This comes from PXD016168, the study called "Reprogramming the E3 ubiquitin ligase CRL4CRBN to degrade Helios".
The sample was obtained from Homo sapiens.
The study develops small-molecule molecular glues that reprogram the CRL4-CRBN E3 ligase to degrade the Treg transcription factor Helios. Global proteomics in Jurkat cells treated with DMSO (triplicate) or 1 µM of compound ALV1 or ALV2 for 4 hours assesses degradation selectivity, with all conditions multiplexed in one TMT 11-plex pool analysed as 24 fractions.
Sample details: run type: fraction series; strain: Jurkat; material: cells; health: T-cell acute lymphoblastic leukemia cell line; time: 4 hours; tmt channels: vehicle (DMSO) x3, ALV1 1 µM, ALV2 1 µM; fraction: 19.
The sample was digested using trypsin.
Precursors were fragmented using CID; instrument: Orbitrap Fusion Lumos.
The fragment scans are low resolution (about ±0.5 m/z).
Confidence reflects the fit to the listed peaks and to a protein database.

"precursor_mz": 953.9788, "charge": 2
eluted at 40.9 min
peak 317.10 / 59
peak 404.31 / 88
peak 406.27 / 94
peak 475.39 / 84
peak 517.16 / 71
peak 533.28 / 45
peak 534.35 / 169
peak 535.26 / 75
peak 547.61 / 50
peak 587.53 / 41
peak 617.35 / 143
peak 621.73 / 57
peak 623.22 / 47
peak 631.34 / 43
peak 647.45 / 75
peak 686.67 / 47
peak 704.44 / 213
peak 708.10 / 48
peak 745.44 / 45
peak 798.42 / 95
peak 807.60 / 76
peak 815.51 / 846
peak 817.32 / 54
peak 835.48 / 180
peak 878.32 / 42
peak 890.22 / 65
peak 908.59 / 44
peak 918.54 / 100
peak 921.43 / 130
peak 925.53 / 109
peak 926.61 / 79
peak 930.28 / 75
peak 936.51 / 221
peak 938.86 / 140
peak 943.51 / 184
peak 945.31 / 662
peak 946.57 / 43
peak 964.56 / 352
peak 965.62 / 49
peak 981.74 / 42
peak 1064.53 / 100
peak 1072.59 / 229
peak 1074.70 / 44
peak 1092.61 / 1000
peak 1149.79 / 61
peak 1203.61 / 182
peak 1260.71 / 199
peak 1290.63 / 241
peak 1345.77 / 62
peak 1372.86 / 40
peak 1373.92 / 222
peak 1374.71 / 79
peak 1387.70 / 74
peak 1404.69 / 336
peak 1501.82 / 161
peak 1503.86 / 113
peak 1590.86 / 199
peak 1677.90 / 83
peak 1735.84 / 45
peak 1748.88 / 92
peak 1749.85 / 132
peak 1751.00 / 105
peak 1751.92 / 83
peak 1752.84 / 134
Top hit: (+229.16)-SSVNSMEQPALQGSSR
Reliability: very high
Modified residues: a TMT 6/10/11-plex tag on the N-terminus; Elemental formula: C74[13C]4H132N23[15N]O29S; From protein: KAT8 regulatory NSL complex subunit 1 (KANSL1, Q7Z3B3); Taxon: Homo sapiens; Precursor neutral mass: 1905.943 Da
Annotated peaks: [(404.31, "b2"), (406.27, "y4"), (475.39, "a3"), (534.35, "y5"), (535.26, "y5 isotope"), (617.35, "b4"), (647.45, "y6"), (704.44, "b5"), (798.42, "y8-NH3"), (807.60, "a6"), (815.51, "y8"), (835.48, "b6"), (925.53, "y9-H2O"), (936.51, "a7"), (943.51, "y9"), (945.31, "precursor-H2O 2+"), (946.57, "b7-H2O"), (964.56, "b7"), (965.62, "b7 isotope"), (1072.59, "y10"), (1074.70, "b8-H2O"), (1092.61, "b8"), (1203.61, "y11"), (1260.71, "b10"), (1290.63, "y12"), (1345.77, "a11"), (1387.70, "y13-NH3"), (1404.69, "y13"), (1501.82, "b12"), (1503.86, "y14"), (1590.86, "y15")]